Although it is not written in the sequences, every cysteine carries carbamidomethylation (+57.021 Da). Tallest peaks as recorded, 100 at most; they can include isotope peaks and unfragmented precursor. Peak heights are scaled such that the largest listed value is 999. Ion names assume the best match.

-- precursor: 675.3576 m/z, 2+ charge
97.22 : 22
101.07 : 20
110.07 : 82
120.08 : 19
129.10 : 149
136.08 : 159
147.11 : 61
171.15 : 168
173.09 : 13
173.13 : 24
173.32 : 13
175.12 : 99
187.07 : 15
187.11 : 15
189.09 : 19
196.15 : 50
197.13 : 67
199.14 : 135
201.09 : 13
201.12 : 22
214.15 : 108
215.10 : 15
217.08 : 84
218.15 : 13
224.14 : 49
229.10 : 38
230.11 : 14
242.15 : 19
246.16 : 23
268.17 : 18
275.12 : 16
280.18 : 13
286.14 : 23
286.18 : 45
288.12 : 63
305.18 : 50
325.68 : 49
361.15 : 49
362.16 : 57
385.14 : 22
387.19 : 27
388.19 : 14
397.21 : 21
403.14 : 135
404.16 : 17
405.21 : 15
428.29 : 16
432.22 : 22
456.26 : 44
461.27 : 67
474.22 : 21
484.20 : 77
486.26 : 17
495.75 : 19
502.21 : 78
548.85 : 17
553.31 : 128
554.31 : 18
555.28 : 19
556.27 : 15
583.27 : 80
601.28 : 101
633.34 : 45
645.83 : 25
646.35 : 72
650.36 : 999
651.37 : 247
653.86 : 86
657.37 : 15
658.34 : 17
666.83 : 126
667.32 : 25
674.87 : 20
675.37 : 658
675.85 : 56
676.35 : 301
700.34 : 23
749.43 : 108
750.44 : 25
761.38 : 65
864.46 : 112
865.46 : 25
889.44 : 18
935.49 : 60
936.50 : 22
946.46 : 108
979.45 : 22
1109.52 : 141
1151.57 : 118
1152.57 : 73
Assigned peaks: {"175.12": "y1 +R", "456.26": "y4 +PPS", "553.31": "y5 +P", "650.36": "y6 +P", "325.68": "y6^2", "749.43": "y7 +V", "864.46": "y8 +D", "935.49": "y9 +A", "1151.57": "y11 +SE", "199.14": "b2 +VV", "286.18": "b3 +S", "486.26": "b5 +EA", "601.28": "b6 +D", "633.34": "y6-NH3", "268.17": "b3-H2O", "397.21": "b4-H2O", "583.27": "b6-H2O", "171.15": "a2", "173.09": "internal EA-CO", "187.07": "internal AD", "187.11": "internal VS", "189.09": "internal SE-CO", "197.13": "internal VP", "201.09": "internal EA", "215.10": "internal DV", "217.08": "internal SE", "286.14": "internal ADV", "288.12": "internal SEA", "387.19": "internal VSEA", "403.14": "internal SEAD", "554.31": "y5 13C", "651.37": "y6 13C", "750.44": "y7 13C", "865.46": "y8 13C", "936.50": "y9 13C", "1152.57": "y11 13C"}
Leading candidate: VVSEADVPPPPSR
Assignment confidence: near certain
Other contenders: nothing close
Mods: none | Elemental formula: C59H96N16O20 | Monoisotopic mass: 1348.6987 Da | Precursor mass error: +1.5 ppm | Bonds covered: 9 of 12 | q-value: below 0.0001 | Protein match: Glycerol-3-phosphate dehydrogenase (glpD, Q1CVY1) | Protein positions: 11-23 | Order not shown by the fragments: P10-S12

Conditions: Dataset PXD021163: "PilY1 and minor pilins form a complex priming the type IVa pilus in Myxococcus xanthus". The sample was taken from Myxococcus xanthus DK 1622. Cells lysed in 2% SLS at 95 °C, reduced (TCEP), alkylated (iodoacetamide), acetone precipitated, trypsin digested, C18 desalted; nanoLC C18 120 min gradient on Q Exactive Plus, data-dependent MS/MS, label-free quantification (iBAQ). Sample details: strain: DK1622 derivative. For digestion, trypsin was used.